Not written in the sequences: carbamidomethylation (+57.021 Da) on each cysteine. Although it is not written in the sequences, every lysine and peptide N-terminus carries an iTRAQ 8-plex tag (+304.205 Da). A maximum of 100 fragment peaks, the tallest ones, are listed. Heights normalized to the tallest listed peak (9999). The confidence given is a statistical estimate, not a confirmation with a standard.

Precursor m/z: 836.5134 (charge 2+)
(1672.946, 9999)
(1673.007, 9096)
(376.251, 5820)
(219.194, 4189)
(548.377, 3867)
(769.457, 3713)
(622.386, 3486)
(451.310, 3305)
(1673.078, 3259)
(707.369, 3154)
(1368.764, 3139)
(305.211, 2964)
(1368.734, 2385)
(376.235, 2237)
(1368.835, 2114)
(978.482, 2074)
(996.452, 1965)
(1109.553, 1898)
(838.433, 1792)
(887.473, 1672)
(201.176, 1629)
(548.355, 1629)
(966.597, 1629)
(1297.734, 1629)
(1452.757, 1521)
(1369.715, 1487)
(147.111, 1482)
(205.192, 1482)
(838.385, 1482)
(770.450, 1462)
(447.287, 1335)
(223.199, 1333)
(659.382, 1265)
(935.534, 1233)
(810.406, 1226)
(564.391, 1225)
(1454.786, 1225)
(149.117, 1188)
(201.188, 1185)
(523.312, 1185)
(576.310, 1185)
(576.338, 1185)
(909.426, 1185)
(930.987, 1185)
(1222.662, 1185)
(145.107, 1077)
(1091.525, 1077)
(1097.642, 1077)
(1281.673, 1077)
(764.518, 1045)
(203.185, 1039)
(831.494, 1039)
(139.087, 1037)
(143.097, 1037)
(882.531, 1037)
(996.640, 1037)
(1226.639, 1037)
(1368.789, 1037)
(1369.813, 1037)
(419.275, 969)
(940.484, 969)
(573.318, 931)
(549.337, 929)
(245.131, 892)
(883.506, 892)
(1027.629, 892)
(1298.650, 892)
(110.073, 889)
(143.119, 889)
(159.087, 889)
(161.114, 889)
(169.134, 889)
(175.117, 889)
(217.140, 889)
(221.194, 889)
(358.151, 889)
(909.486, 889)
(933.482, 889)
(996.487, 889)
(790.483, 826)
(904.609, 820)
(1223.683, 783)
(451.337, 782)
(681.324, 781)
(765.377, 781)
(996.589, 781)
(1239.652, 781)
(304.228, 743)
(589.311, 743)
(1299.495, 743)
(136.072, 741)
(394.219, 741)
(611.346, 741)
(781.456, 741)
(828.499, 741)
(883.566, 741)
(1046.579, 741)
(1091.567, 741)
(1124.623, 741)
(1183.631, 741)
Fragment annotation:
y1 +K	451.310
y2 +P	548.377
y4 +LE	790.483
b1 +A	376.251
b2 +F	523.312
b3 +V	622.386
b4 +F	769.457
b5 +I	882.531
whole tag	305.211
Proposed peptide: AFVFILEPK (0.99)
Formula: C68[13C]14H130N16[15N]2O18; Mass error: -5.9 ppm; Share of listed intensity explained: 17%; Protein match: Phosphoinositide phospholipase C (PLCG2, A0ABI7WHM1); Neutral mass: 1671.012 Da; Order taken from the database: L6-E7

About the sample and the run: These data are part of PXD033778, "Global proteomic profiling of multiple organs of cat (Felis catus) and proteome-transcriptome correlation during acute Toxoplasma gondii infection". Taxonomy: Felis catus. Experimental condition: time: 7 days post-infection. Enzymatic digestion was performed using trypsin. Instrument used: TripleTOF 5600.